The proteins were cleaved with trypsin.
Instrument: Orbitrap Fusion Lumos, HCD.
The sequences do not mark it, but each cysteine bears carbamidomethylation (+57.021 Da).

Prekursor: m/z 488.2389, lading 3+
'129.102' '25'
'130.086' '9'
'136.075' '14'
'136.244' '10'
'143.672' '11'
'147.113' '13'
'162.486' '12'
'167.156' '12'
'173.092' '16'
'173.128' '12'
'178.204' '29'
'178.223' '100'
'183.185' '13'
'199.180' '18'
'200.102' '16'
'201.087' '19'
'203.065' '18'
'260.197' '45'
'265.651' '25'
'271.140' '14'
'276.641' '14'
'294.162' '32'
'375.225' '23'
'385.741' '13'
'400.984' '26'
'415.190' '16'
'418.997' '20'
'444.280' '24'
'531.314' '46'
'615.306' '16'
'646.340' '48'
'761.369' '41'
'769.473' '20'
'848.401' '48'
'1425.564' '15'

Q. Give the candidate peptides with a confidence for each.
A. GK[GG]DSLSDDGVDLK [99%]

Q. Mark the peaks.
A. y1-18 at 129.102 | y1-17 at 130.086 | y1 at 147.113 | y2 at 260.197 | y3 at 375.225 | b3 at 415.190 | y5 at 531.314 | b5 at 615.306 | y6 at 646.340 | y7 at 761.369 | y8 at 848.401

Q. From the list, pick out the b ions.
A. b3 and b5.

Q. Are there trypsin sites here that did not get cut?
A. Missed cleavages: none.

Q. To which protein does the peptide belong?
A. Tyrosine-protein kinase Lyn (LYN, P07948), residues 8 to 20.